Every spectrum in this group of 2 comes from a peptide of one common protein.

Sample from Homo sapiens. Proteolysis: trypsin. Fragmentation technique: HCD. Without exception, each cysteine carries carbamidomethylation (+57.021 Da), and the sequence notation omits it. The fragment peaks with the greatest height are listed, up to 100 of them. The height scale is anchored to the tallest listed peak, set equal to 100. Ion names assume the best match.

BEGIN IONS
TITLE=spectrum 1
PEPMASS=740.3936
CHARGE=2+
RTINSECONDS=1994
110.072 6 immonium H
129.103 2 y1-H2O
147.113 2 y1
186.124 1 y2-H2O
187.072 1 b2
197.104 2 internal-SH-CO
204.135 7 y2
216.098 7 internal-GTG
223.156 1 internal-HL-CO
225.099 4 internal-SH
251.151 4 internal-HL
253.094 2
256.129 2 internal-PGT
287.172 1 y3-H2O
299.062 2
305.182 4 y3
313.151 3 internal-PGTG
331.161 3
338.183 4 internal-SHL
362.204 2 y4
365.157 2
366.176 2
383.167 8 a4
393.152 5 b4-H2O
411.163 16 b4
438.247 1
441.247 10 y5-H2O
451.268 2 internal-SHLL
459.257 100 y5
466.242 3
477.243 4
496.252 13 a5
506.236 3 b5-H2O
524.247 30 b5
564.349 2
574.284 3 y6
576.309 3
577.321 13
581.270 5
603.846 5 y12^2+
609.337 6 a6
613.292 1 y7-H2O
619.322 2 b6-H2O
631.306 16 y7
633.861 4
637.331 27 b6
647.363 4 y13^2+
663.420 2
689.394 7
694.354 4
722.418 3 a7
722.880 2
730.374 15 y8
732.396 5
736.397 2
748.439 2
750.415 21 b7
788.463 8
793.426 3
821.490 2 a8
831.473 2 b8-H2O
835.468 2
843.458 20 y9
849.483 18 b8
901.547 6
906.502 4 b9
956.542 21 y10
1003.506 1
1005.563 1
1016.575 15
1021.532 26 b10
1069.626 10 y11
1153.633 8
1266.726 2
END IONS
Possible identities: {"GESHLLLVGDPGTGK": 0.99}

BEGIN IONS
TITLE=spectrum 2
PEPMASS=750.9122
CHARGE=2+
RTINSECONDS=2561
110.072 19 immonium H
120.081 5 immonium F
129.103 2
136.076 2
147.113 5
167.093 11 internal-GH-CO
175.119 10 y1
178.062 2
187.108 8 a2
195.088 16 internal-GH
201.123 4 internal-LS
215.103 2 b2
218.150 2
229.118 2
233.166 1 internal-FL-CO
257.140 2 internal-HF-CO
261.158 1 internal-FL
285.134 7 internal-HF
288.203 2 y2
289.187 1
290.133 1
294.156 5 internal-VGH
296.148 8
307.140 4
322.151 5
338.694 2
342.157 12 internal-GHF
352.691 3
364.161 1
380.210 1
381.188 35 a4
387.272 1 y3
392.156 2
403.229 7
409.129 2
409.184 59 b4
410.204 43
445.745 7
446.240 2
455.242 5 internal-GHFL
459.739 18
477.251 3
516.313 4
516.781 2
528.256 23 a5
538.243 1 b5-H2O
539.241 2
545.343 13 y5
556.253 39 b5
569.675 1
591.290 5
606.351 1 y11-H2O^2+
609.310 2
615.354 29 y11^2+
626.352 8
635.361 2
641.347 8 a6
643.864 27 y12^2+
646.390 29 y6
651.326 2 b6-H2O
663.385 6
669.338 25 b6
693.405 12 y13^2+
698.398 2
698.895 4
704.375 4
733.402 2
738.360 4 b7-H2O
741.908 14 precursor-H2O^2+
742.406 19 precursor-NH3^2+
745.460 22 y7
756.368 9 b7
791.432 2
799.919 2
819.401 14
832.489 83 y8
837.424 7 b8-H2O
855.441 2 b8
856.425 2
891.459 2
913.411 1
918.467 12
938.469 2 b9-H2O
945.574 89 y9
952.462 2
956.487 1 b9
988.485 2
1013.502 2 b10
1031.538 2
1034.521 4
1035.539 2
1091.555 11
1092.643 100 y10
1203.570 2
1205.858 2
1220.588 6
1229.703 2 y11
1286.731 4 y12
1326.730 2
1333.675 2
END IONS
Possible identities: {"DVGHFLSVTGTVIR": 0.99}

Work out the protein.
DNA helicase MCM9 (MCM9, Q9NXL9).

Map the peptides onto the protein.
DVGHFLSVTGTVIR (119-132), GESHLLLVGDPGTGK (344-358).

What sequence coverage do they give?
They account for 29 of the protein's 1143 residues (3%).